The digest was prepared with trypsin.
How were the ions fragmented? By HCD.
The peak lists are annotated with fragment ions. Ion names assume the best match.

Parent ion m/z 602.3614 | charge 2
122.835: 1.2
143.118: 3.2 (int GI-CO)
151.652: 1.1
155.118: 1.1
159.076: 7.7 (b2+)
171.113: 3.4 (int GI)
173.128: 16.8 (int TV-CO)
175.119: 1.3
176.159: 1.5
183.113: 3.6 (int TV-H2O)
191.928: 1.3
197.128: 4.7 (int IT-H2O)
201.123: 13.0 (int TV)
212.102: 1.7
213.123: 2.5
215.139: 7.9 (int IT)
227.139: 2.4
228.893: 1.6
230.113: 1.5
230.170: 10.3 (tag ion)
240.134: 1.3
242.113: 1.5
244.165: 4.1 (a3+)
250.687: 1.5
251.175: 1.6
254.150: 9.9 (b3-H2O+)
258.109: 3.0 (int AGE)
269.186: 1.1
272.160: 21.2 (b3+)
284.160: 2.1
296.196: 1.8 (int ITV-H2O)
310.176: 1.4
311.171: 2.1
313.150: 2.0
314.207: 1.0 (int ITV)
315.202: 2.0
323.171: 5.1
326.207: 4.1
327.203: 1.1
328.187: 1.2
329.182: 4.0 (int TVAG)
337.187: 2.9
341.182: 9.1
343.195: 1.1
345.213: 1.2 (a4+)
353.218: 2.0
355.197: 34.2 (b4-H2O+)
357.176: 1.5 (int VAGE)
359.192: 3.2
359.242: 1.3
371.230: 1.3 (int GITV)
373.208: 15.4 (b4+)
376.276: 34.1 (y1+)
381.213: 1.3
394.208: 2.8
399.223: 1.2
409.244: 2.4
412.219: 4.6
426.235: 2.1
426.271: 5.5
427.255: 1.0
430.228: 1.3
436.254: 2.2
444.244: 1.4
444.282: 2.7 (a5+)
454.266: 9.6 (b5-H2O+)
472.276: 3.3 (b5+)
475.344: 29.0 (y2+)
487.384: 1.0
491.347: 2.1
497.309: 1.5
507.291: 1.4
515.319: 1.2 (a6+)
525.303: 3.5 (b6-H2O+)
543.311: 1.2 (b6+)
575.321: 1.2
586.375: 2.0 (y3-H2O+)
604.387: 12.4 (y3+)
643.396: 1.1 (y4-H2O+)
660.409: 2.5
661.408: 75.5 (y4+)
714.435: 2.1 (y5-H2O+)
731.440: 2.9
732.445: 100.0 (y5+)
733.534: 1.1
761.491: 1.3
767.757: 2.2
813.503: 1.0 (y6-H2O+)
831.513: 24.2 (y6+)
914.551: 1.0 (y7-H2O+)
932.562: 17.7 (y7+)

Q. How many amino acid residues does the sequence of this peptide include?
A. Number of residues: 10.

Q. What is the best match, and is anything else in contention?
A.
* TGITVAGEVK(+229.16), probability 99%

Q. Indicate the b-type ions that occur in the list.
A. b2, b3, b4, b5 and b6.

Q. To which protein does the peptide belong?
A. 3-oxoacyl-[acyl-carrier-protein] synthase 2 (fabF, A0AAP8LVY8), residues 50 to 59 (shared; other genes: 1).